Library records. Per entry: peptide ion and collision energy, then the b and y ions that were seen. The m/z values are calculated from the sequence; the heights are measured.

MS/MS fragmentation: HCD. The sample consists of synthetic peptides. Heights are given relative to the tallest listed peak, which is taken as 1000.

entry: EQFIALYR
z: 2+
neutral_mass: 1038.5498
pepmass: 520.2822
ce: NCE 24
ions:
  - [175.12, 50, "y1"]
  - [258.11, 190, "b2"]
  - [318.20, 20, "y5++"]
  - [338.18, 190, "y2"]
  - [391.73, 60, "y6++"]
  - [405.18, 70, "b3"]
  - [451.27, 250, "y3"]
  - [518.26, 10, "b4"]
  - [522.30, 1000, "y4"]
  - [635.39, 330, "y5"]
  - [782.46, 540, "y6"]

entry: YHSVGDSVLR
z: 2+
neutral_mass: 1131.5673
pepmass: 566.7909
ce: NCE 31
ions:
  - [175.12, 220, "y1"]
  - [301.13, 690, "b2"]
  - [388.16, 110, "b3"]
  - [474.30, 110, "y4"]
  - [485.26, 430, "y9++"]
  - [646.35, 140, "y6"]
  - [745.42, 190, "y7"]
  - [832.45, 1000, "y8"]
  - [958.46, 50, "b9"]

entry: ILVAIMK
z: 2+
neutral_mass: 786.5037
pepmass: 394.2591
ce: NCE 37
ions:
  - [147.11, 480, "y1"]
  - [227.18, 220, "b2"]
  - [278.15, 1000, "y2"]
  - [326.24, 20, "b3"]
  - [391.24, 240, "y3"]
  - [397.28, 80, "b4"]
  - [462.27, 310, "y4"]
  - [561.34, 260, "y5"]
  - [674.43, 120, "y6"]

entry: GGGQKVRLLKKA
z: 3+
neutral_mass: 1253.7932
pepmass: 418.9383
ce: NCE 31
ions:
  - [115.05, 500, "b2"]
  - [172.07, 167, "b3"]
  - [218.15, 625, "y2"]
  - [300.13, 125, "b4"]
  - [342.20, 208, "b7++"]
  - [346.24, 167, "y3"]
  - [364.76, 125, "y6++"]
  - [398.74, 125, "b8++"]
  - [414.29, 333, "y7++"]
  - [455.29, 292, "b9++"]
  - [478.34, 708, "y8++"]
  - [519.33, 1000, "b10++"]
  - [542.37, 167, "y9++"]
  - [570.88, 750, "y10++"]
  - [572.41, 42, "y5"]
  - [583.38, 208, "b11++"]
  - [599.39, 208, "y11++"]
  - [796.48, 42, "b8"]
  - [909.56, 208, "b9"]
  - [1037.66, 42, "b10"]

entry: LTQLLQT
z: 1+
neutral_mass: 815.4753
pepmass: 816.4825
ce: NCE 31
ions:
  - [215.14, 40, "b2"]
  - [248.12, 100, "y2"]
  - [343.20, 1000, "b3"]
  - [361.21, 40, "y3"]
  - [456.28, 600, "b4"]
  - [569.37, 100, "b5"]
  - [697.42, 50, "b6"]

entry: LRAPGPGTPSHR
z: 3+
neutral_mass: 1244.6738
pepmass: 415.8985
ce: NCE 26
ions:
  - [175.12, 60, "y1"]
  - [248.16, 20, "b5++"]
  - [248.63, 590, "y4++"]
  - [270.19, 20, "b2"]
  - [296.68, 50, "b6++"]
  - [299.16, 50, "y5++"]
  - [312.18, 40, "y2"]
  - [325.19, 120, "b7++"]
  - [341.23, 50, "b3"]
  - [375.72, 230, "b8++"]
  - [399.21, 160, "y3"]
  - [495.30, 540, "b5"]
  - [496.26, 1000, "y4"]
  - [536.29, 20, "b11++"]
  - [597.31, 80, "y5"]
  - [649.38, 270, "b7"]
  - [654.33, 150, "y6"]
  - [750.43, 190, "b8"]

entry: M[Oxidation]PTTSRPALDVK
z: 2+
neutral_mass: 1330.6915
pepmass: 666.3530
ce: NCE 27
ions:
  - [147.11, 270, "y1"]
  - [245.10, 90, "b2"]
  - [246.18, 1000, "y2"]
  - [361.21, 60, "y3"]
  - [543.77, 240, "b10++"]
  - [544.31, 100, "y10++"]
  - [592.84, 70, "y11++"]
  - [593.30, 160, "b11++"]
  - [642.38, 60, "y6"]
  - [690.32, 80, "b6"]
  - [885.52, 50, "y8"]
  - [971.50, 80, "b9"]
  - [986.56, 70, "y9"]
  - [1086.52, 810, "b10"]
  - [1184.66, 40, "y11"]
  - [1185.59, 180, "b11"]

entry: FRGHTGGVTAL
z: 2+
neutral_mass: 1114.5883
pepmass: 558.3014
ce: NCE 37
ions:
  - [132.10, 188, "y1"]
  - [203.14, 200, "y2"]
  - [300.16, 71, "b5++"]
  - [304.19, 82, "y3"]
  - [328.67, 153, "b6++"]
  - [357.18, 1000, "b7++"]
  - [361.20, 24, "b3"]
  - [406.71, 341, "b8++"]
  - [457.24, 153, "b9++"]
  - [492.75, 129, "b10++"]
  - [498.26, 247, "b4"]
  - [599.30, 71, "b5"]
  - [656.33, 94, "b6"]
  - [713.35, 482, "b7"]
  - [812.42, 224, "b8"]
  - [913.46, 71, "b9"]
  - [984.50, 47, "b10"]

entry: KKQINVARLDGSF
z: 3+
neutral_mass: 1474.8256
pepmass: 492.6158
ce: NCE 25
ions:
  - [129.10, 40, "b2++"]
  - [166.09, 600, "y1"]
  - [253.12, 100, "y2"]
  - [257.20, 10, "b2"]
  - [306.70, 20, "b5++"]
  - [310.14, 10, "y3"]
  - [356.23, 40, "b6++"]
  - [469.80, 20, "b8++"]
  - [498.34, 20, "b4"]
  - [526.34, 20, "b9++"]
  - [583.85, 100, "b10++"]
  - [612.36, 260, "b11++"]
  - [655.88, 1000, "b12++"]
  - [674.37, 30, "y12++"]
  - [694.35, 40, "y6"]
  - [765.39, 110, "y7"]
  - [864.46, 40, "y8"]

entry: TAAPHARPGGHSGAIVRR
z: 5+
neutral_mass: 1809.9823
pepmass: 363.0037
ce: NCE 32
ions:
  - [173.09, 210, "b2"]
  - [175.12, 320, "y1"]
  - [272.19, 20, "y4++"]
  - [299.18, 10, "y8+++"]
  - [307.71, 20, "y5++"]
  - [336.22, 50, "y6++"]
  - [369.54, 40, "y11+++"]
  - [379.74, 140, "y7++"]
  - [421.58, 30, "y12+++"]
  - [430.29, 50, "y3"]
  - [445.26, 710, "y13+++"]
  - [448.26, 20, "y8++"]
  - [490.94, 1000, "y14+++"]
  - [494.26, 50, "b16+++"]
  - [505.29, 50, "y10++"]
  - [523.29, 330, "y15+++"]
  - [543.37, 30, "y4"]
  - [546.97, 20, "y16+++"]
  - [553.81, 270, "y11++"]
  - [614.41, 20, "y5"]
  - [667.38, 30, "y13++"]
  - [671.43, 30, "y6"]
  - [735.91, 20, "y14++"]
  - [758.46, 50, "y7"]

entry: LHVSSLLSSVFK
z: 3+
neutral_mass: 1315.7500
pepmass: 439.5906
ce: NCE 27
ions:
  - [147.11, 50, "y1"]
  - [251.15, 120, "b2"]
  - [284.16, 30, "y5++"]
  - [294.18, 220, "y2"]
  - [319.19, 20, "b6++"]
  - [340.70, 60, "y6++"]
  - [350.22, 100, "b3"]
  - [375.73, 10, "b7++"]
  - [393.25, 80, "y3"]
  - [419.25, 30, "b8++"]
  - [437.25, 50, "b4"]
  - [480.28, 190, "y4"]
  - [524.28, 200, "b5"]
  - [567.31, 1000, "y5"]
  - [637.37, 540, "b6"]
  - [680.40, 330, "y6"]
  - [750.45, 50, "b7"]

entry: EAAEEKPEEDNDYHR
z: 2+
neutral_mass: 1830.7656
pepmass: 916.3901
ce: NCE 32
ions:
  - [175.12, 130, "y1"]
  - [201.09, 210, "b2"]
  - [272.12, 80, "b3"]
  - [312.18, 20, "y2"]
  - [401.17, 120, "b4"]
  - [475.24, 200, "y3"]
  - [530.21, 90, "b5"]
  - [587.74, 60, "y9++"]
  - [590.27, 20, "y4"]
  - [651.79, 110, "y10++"]
  - [658.30, 30, "b6"]
  - [704.31, 110, "y5"]
  - [716.31, 30, "y11++"]
  - [780.83, 20, "y12++"]
  - [816.35, 30, "y13++"]
  - [819.34, 50, "y6"]
  - [851.87, 30, "y14++"]
  - [948.38, 50, "y7"]
  - [1077.42, 40, "y8"]
  - [1128.47, 20, "b10"]
  - [1174.48, 1000, "y9"]
  - [1302.57, 90, "y10"]
  - [1357.54, 20, "b12"]
  - [1431.61, 40, "y11"]
  - [1560.66, 10, "y12"]